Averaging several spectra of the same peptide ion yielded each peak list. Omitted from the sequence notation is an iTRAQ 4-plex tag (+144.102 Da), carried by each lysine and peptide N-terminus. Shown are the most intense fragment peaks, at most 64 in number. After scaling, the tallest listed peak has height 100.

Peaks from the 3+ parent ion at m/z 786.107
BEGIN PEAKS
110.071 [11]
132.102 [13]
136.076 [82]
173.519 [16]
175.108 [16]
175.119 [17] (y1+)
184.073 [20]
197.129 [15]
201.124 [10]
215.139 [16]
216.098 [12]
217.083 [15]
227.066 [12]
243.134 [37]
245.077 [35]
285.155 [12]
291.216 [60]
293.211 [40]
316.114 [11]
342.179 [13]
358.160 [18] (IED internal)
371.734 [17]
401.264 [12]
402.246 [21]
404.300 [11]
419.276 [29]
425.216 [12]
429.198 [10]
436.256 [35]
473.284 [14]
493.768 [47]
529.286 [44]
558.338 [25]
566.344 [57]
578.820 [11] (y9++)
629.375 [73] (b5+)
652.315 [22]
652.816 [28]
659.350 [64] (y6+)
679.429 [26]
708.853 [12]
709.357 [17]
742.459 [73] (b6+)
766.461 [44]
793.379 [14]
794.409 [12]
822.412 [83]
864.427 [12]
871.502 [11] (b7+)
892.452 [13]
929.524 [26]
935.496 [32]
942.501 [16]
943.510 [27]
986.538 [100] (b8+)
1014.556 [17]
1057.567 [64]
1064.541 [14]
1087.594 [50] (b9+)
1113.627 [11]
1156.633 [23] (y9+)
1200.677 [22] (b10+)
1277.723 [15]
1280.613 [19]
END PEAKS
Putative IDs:
* NIASVIEDTIPKQPTQTGR (prob. 0.90)
Mods: only the fixed ones
Molecular formula: C96[13C]6H174N28[15N]2O33
Calculated mass: 2355.3002 Da
Cleavages seen: 8 of 18
Residues the ladder does not order: N1-V5, P11-Q13, P14-G18

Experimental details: Origin (species): Plasmodium falciparum. The technique used to fragment the peptides was HCD.